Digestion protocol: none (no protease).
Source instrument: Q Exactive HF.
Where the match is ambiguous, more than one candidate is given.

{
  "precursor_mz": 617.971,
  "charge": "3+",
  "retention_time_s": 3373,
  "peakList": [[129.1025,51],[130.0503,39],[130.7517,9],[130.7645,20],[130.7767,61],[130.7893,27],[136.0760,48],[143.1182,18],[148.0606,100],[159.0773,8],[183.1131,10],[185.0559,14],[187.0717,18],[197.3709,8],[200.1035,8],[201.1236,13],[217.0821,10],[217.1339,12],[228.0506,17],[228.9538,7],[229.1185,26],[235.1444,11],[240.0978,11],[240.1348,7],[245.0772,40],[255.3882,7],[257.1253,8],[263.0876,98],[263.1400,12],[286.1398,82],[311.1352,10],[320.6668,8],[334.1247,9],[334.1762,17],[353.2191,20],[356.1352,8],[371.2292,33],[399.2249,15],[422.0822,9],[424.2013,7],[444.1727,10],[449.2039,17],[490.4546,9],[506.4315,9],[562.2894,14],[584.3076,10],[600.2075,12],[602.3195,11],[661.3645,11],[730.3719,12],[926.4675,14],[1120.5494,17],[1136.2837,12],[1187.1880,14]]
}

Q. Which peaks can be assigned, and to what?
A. y1 +E 148.0606 | y2 +D 263.0876 | y3 +A 334.1247 | b2 +LD 229.1185 | b3 +G 286.1398 | b4 +I 399.2249 | b5 +Y 562.2894 | y1-H2O 130.0503 | y2-H2O 245.0772 | y4-H2O 444.1727 | b7-H2O 730.3719 | a2 201.1236 | a4 371.2292 | internal GT 159.0773 | internal AD 187.0717 | internal QA 200.1035 | internal SE 217.0821 | internal YV-CO 235.1444 | internal QQ 257.1253 | internal YV 263.1400 | internal GIY 334.1762 | internal DGIY 449.2039 | immonium Y 136.0760

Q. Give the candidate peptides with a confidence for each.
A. LDGIYVSEKGTVQQADE
Match confidence: very strong, 99%

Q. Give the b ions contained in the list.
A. b2, b3, b4 and b5.

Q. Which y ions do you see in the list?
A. y1, y2 and y3.

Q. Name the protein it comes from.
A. Large ribosomal subunit protein uL6 (RPL9, P32969), residues 176 to 192.